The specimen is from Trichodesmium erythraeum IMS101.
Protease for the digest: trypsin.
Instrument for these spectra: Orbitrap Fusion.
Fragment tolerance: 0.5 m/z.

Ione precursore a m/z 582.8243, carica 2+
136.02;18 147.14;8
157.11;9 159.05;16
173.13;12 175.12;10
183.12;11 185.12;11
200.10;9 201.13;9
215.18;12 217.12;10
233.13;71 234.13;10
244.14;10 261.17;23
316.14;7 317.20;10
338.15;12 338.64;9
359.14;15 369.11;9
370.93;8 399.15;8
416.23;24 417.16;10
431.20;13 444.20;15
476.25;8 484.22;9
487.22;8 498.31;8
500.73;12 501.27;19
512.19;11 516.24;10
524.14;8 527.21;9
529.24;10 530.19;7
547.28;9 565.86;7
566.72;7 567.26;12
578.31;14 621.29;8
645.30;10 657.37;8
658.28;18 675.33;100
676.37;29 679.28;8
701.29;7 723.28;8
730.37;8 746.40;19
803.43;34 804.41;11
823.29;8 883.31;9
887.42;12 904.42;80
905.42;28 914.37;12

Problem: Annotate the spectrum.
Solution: y6 at 675.33; y9 at 904.42; a2 at 233.13; y8 at 803.43; y6 isotope at 676.37; b2 at 261.17; y7 at 746.40; y5 at 578.31; y4 at 431.20; y6++ at 338.15; b9-H2O or y9-NH3 at 887.42; y8 isotope at 804.41; y3 at 317.20; y1 at 147.14

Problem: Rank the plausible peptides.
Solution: FLTGAPFNGLK
Chance of being right: 0.99

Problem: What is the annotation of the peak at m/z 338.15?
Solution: That's y6++ at m/z 338.15, in other words the last 6 residues (PFNGLK), charge 2+.

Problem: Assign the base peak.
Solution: Peak m/z 675.33 -> y6: the last 6 residues (PFNGLK), charge 1+.

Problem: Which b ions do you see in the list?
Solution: b2.

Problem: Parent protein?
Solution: 9,9'-di-cis-zeta-carotene desaturase (Tery_3954, Q10XP3), residues 100 to 110.